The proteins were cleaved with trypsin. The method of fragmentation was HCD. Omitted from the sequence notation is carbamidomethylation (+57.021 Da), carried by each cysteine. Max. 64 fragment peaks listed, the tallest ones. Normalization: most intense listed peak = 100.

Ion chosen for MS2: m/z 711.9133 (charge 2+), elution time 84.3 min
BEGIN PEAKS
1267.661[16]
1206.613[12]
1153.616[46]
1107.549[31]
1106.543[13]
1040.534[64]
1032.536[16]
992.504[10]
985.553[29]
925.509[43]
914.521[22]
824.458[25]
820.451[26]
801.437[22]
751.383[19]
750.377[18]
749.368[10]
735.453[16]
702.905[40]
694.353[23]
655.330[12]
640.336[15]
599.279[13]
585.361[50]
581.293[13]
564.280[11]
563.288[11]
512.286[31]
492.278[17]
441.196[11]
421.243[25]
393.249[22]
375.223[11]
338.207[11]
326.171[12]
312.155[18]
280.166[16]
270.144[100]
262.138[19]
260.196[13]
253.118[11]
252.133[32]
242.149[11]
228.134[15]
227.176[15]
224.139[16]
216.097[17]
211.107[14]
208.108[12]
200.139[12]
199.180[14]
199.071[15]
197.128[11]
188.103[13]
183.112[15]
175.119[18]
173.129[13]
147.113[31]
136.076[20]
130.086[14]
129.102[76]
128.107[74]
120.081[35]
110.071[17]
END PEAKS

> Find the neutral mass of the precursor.
1421.812 Da, obtained as 2 × (m/z − 1.00728).

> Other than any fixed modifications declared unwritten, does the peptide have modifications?
No, none.

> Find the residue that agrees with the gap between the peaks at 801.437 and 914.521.
Delta = 113.084; match: leucine or isoleucine (L/I) (residue mass 113.084).

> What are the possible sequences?
  QPVLAITDPDIIK	95%

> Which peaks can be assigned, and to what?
{"y1-H2O": 129.10, "y1-NH3": 130.09, "y1": 147.11, "b2-H2O": 208.11, "y2": 260.20, "int(PDI)": 326.17, "b4-NH3": 421.24, "int(DPDI)": 441.20, "b5-NH3": 492.28, "y5": 585.36, "p-H2O++": 702.91, "y7": 801.44, "b8-H2O": 820.45, "y8": 914.52, "y9": 985.55, "b10-H2O": 1032.54}

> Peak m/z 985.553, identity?
The peak at m/z 985.553 is the ion y9, which here means the last 9 residues (AITDPDIIK), charge 1+.

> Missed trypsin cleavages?
Missed sites: 0.

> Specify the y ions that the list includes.
y1, y2, y5, y7, y8 and y9.

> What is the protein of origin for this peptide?
Cytochrome P450 3A13 (Cyp3a13, Q64464), residues 79 to 91.